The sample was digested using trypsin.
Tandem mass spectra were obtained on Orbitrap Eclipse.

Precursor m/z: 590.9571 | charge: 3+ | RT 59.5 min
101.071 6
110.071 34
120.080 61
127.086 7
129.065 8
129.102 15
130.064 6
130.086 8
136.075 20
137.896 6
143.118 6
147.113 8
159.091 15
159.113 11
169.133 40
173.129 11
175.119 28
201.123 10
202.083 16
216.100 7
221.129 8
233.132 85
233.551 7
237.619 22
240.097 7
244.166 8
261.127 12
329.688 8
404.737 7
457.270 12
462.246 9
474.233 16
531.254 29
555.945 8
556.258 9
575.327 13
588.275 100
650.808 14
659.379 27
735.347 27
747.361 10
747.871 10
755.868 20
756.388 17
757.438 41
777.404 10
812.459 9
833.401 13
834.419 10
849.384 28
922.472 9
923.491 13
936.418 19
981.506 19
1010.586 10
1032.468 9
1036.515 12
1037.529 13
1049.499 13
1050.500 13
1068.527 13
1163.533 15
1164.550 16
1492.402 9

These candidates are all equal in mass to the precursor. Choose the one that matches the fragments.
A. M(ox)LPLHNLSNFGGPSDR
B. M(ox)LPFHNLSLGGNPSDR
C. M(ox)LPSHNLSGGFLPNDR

A fits best. The number of matched b and y ions is 15 for A, 6 for B and 3 for C.

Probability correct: 0.99
Interpreted peaks: {"110.071": "imm. H", "120.080": "imm. F", "173.129": "LS-28 internal", "175.119": "y1", "201.123": "LS internal", "202.083": "SN internal", "233.132": "a2", "237.619": "y4^2", "261.127": "b2", "462.246": "PLHN internal", "474.233": "y4", "531.254": "y5", "575.327": "PLHNL internal", "588.275": "y6", "650.808": "y12^2", "735.347": "y7", "747.361": "y14-17^2", "755.868": "y14^2", "849.384": "y8", "922.472": "b8", "936.418": "y9", "1032.468": "y10-17", "1036.515": "b9", "1049.499": "y10", "1050.500": "y10 iso1", "1163.533": "y11"}